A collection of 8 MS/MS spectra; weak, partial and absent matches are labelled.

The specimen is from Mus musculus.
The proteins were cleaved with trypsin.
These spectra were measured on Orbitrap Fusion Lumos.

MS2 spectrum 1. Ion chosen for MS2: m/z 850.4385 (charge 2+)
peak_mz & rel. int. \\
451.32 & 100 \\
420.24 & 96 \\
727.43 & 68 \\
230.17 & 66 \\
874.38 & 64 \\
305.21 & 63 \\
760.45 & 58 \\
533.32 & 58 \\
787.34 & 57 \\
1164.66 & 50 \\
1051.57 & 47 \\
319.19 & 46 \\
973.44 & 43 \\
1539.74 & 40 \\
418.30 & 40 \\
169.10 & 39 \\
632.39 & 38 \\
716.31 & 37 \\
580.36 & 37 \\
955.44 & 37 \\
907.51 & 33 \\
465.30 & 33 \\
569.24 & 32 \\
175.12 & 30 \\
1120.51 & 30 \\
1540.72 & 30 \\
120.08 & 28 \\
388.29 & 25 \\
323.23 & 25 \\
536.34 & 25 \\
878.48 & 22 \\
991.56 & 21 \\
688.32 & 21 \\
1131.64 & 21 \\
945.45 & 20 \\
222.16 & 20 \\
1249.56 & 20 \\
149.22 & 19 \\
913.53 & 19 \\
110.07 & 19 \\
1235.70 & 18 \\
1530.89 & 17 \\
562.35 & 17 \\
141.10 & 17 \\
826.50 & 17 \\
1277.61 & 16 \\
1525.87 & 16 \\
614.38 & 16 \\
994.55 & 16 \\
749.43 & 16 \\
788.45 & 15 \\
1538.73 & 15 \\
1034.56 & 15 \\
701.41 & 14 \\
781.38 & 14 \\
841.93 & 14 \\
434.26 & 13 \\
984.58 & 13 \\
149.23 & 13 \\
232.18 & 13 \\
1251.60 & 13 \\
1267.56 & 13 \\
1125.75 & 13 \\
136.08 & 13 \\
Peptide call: [+304.2071]-N[+0.9840]C[+45.9877]FASVFEK[+304.2071]
How sure: strong
From protein: Actin-related protein 2/3 complex subunit 2 (Arpc2, Q9CVB6)
Protein positions: 119-127
Ions assigned: imm(F) = 120.08 | whole tag = 305.21 | b1 = 420.24 | y1 = 451.32 | y2-H2O = 562.35 | b2 = 569.24 | y2 = 580.36 | a3 = 688.32 | b3 = 716.31 | y3 = 727.43 | b4 = 787.34 | y4 = 826.50 | precursor-NH3++ = 841.93 | b5 = 874.38 | y5 = 913.53 | a6 = 945.45 | b6-H2O = 955.44 | b6 = 973.44 | b7 = 1120.51 | y7 = 1131.64 | b8 = 1249.56

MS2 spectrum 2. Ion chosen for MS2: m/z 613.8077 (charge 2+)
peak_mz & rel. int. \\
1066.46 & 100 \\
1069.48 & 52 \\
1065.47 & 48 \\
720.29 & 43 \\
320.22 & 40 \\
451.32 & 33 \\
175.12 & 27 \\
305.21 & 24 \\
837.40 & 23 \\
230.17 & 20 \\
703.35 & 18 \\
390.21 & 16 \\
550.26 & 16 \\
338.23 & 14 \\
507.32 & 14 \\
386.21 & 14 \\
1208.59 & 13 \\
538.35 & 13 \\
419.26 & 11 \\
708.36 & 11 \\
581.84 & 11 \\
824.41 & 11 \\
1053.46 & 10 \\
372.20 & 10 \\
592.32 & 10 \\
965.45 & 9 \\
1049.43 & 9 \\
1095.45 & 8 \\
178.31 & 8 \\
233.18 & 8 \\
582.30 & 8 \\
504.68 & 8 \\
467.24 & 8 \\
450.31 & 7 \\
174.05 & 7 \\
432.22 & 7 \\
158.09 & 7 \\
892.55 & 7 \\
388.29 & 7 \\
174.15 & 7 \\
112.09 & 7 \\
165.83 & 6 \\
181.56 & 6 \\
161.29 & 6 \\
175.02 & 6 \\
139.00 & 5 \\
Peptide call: (tmtpro)-NAW(diox)EQSR
How sure: strong
Share of listed intensity explained: 25%
From protein: Nebulin-related-anchoring protein (Nrap, Q80XB4)
Protein positions: 1514-1520
Ions assigned: imm(R-NH3) = 112.09 | y1-NH3 = 158.09 | y1 = 175.12 | whole tag = 305.21 | y3-H2O = 372.20 | y3 = 390.21 | b1 = 419.26 | b3 = 708.36 | y5-NH3 = 720.29 | b4 = 837.40 | b5 = 965.45

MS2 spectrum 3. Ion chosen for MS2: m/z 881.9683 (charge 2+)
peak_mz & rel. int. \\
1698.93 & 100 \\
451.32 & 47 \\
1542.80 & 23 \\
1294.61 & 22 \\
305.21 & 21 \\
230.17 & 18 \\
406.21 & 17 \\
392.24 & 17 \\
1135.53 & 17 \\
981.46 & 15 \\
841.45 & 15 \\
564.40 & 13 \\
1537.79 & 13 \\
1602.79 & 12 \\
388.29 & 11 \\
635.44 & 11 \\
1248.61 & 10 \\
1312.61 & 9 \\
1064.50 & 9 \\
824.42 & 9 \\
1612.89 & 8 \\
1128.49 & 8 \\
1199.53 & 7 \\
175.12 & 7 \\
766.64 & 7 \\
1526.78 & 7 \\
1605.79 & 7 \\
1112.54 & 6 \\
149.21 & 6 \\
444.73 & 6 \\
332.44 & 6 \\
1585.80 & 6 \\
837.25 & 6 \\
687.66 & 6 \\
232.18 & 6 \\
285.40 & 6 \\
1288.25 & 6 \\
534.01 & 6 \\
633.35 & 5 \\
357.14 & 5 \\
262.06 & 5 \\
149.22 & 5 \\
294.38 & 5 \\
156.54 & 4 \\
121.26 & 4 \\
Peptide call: (tmtpro)-SQNW(diox)EM(ox)AIK(tmtpro)
How sure: strong
Share of listed intensity explained: 35%
From protein: Peptidyl-prolyl cis-trans isomerase D (Ppid, Q9CR16)
Protein positions: 236-244
Ions assigned: whole tag = 305.21 | b1 = 392.24 | y1 = 451.32 | y2 = 564.40 | y3 = 635.44 | b5 = 981.46 | b6 = 1128.49 | b7-CH4SO = 1135.53 | b7 = 1199.53 | b8-CH4SO = 1248.61 | b8-H2O = 1294.61 | b8 = 1312.61

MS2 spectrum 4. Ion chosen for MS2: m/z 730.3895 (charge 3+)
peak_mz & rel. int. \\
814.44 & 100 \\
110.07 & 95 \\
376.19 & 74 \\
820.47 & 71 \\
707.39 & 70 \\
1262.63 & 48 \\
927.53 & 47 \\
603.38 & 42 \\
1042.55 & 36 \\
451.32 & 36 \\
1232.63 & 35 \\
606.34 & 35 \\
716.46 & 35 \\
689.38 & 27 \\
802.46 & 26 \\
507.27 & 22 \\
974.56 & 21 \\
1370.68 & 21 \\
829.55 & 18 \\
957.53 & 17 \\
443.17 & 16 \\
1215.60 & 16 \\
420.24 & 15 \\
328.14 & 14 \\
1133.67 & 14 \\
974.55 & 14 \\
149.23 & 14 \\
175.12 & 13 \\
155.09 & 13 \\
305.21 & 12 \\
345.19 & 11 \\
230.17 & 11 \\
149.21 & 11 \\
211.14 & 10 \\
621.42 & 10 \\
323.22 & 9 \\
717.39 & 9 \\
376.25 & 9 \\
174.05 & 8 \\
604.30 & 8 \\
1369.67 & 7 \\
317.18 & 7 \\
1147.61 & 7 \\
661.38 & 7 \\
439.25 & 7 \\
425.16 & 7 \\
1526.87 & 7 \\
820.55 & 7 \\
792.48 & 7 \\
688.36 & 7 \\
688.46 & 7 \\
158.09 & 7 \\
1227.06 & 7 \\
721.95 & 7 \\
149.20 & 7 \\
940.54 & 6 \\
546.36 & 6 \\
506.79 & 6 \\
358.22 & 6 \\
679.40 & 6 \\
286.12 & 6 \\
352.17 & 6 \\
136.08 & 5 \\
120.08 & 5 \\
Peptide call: (tmtpro)-DSVTLHW(kyn)DLPLIDGGSR
How sure: strong
Share of listed intensity explained: 67%
From protein: Titin (Ttn, A2ASS6)
Protein positions: 22671-22687
Ions assigned: imm(H) = 110.07 | y1-NH3 = 158.09 | y1 = 175.12 | LP internal = 211.14 | whole tag = 305.21 | HW(kyn) internal = 328.14 | y4 = 376.19 | b1 = 420.24 | DLPL internal = 439.25 | HW(kyn)D internal = 443.17 | b2 = 507.27 | y6 = 604.30 | b3 = 606.34 | a4 = 679.40 | b9++ = 688.36 | b4-H2O = 689.38 | b4 = 707.39 | y7 = 717.39 | a5 = 792.48 | b5-H2O = 802.46 | y8 = 814.44 | b5 = 820.47 | y9 = 927.53 | b6 = 957.53 | y10 = 1042.55 | b7 = 1147.61 | y11-NH3 = 1215.60 | y11 = 1232.63 | b8 = 1262.63

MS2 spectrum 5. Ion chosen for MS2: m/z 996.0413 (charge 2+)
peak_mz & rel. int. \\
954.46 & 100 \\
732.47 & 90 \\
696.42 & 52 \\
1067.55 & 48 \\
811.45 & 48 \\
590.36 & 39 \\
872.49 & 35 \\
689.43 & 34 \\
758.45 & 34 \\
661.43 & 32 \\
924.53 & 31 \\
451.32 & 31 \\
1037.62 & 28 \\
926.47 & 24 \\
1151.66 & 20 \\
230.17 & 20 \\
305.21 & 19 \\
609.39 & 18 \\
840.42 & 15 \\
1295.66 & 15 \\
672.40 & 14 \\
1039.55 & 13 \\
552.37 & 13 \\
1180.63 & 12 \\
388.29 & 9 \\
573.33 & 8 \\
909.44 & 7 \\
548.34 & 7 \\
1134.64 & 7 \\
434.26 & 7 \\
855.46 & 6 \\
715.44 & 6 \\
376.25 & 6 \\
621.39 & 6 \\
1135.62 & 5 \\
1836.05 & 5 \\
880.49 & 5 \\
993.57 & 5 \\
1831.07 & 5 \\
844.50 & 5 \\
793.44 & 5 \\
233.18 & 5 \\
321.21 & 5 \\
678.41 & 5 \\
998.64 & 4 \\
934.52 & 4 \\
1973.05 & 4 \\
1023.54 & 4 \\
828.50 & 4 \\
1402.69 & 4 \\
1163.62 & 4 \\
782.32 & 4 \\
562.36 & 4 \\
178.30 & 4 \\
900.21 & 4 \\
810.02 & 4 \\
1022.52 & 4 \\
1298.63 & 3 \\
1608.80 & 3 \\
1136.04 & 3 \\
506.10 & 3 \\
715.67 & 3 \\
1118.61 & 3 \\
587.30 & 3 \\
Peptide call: [+304.2071]-ERVC[+47.9847]NLIDSGTK[+304.2071]
How sure: weak
Ions assigned: whole tag = 305.21 | b1 = 434.26 | y1 = 451.32 | y2 = 552.37 | a2 = 562.36 | b2-NH3 = 573.33 | b2 = 590.36 | y3 = 609.39 | a3 = 661.43 | b3-NH3 = 672.40 | y4-H2O = 678.41 | b3 = 689.43 | y4 = 696.42 | y5-H2O = 793.44 | y5 = 811.45 | b4 = 840.42 | y6 = 924.53 | a5 = 926.47 | b5 = 954.46 | y7 = 1037.62 | a6 = 1039.55 | b6 = 1067.55 | y8-NH3 = 1134.64 | y8 = 1151.66 | b7 = 1180.63 | b8 = 1295.66

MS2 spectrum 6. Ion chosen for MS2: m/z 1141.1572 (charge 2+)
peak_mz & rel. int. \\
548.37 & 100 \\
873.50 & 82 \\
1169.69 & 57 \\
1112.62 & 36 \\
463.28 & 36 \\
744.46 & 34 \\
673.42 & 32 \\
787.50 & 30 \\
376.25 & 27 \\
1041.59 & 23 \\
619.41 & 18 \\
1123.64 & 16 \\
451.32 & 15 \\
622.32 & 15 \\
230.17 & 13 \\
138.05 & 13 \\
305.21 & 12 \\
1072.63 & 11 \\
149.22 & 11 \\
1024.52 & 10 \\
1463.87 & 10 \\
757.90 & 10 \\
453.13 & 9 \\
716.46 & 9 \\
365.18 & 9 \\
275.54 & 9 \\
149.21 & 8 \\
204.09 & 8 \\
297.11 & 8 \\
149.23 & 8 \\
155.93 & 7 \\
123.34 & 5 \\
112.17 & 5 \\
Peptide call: (tmtpro)-ASPLAEPAAPPSTPAAPK(tmtpro)
How sure: very strong
Share of listed intensity explained: 75%
From protein: Reticulon-4 (Rtn4, Q99P72)
Protein positions: 144-161
Ions assigned: whole tag = 305.21 | b1 = 376.25 | y1 = 451.32 | b2 = 463.28 | y2 = 548.37 | y3 = 619.41 | b4 = 673.42 | a5 = 716.46 | b5 = 744.46 | y5 = 787.50 | b6 = 873.50 | b8 = 1041.59 | y8 = 1072.63 | b9 = 1112.62 | y9 = 1169.69

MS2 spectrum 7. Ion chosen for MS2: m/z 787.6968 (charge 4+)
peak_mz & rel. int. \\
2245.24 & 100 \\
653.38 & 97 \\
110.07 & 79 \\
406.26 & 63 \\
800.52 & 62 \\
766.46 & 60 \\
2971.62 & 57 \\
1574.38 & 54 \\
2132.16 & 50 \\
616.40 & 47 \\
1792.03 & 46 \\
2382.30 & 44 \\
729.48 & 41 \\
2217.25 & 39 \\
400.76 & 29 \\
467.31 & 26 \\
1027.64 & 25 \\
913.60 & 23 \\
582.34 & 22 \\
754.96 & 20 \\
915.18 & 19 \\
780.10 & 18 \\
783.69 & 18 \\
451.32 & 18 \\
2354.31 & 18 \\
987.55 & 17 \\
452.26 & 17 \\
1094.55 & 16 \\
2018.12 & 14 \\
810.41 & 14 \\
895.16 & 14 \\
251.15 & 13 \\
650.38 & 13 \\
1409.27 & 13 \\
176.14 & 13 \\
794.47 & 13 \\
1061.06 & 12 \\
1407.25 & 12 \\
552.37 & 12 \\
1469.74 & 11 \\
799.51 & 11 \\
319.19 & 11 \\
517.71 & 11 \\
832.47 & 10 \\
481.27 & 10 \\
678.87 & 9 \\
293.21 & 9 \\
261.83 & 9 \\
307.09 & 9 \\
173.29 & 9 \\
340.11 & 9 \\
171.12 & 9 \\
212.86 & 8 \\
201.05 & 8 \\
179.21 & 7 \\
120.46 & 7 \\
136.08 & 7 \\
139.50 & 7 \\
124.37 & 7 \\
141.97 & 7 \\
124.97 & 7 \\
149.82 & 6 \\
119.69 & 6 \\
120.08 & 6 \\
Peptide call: no reliable match

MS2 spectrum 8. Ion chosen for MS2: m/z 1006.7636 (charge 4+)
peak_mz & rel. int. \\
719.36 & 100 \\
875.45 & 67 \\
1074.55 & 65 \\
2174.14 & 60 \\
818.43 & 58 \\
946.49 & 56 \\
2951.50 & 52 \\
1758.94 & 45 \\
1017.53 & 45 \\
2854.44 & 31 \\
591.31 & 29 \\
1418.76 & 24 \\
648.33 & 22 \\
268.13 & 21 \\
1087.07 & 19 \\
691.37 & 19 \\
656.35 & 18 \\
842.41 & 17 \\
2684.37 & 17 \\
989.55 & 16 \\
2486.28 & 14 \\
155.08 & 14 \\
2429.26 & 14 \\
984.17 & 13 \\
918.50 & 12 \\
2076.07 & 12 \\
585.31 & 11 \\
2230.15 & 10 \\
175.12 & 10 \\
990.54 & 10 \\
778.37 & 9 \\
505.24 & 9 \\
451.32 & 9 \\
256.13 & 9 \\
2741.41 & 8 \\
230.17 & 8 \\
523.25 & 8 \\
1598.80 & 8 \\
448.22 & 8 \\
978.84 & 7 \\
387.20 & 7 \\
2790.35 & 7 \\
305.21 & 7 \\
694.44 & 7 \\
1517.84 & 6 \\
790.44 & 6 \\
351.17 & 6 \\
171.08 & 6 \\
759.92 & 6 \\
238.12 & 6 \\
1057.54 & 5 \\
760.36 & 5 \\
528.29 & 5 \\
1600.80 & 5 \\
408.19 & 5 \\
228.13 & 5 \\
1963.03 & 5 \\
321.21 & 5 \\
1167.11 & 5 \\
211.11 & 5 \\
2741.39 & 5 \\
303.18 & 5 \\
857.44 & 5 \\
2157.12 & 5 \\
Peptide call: no peptide assigned